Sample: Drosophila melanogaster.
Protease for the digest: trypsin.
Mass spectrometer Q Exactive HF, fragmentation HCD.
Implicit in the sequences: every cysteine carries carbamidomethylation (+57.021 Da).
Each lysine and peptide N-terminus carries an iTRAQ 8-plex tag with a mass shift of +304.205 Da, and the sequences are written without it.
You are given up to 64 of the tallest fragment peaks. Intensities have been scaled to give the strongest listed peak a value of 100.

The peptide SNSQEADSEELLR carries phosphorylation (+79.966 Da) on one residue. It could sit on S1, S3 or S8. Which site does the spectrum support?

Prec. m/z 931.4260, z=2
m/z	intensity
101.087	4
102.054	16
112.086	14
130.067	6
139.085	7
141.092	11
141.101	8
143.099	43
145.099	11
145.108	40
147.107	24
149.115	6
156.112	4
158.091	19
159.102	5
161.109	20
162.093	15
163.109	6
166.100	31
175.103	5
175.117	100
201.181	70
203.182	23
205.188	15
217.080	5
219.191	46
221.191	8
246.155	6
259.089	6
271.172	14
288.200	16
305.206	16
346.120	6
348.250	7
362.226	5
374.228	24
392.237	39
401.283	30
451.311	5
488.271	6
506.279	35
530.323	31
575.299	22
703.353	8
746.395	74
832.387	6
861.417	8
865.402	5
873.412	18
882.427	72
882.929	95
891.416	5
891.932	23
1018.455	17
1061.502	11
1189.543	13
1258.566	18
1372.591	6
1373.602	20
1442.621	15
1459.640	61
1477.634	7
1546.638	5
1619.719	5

It sits on S3: SNS[+79.9663]QEADSEELLR. There is a fit between b1 at 392.237 and b2 at 506.279 and S3, and none between b1 at 392.237 and b2 at 506.279 and S1. The modification must be on S3, not on S8, to fit y6 at 746.395, y9 at 1061.502 and y10 at 1189.543.

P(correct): 0.98
Peak assignments:
175.117,y1
288.200,y2
401.283,y3
530.323,y4
746.395,y6
861.417,y7
1061.502,y9
1189.543,y10
392.237,b1
506.279,b2
158.091,y1-NH3
271.172,y2-NH3
1258.566,y11-H3PO4
488.271,b2-H2O
575.299,b3-H3PO4
703.353,b4-H3PO4
1018.455,b7-H3PO4
882.427,precursor-H3PO4²⁺
346.120,int. SEE
102.054,imm. E
112.086,imm. R-NH3
305.206,intact tag
882.929,precursor-H3PO4²⁺ 13C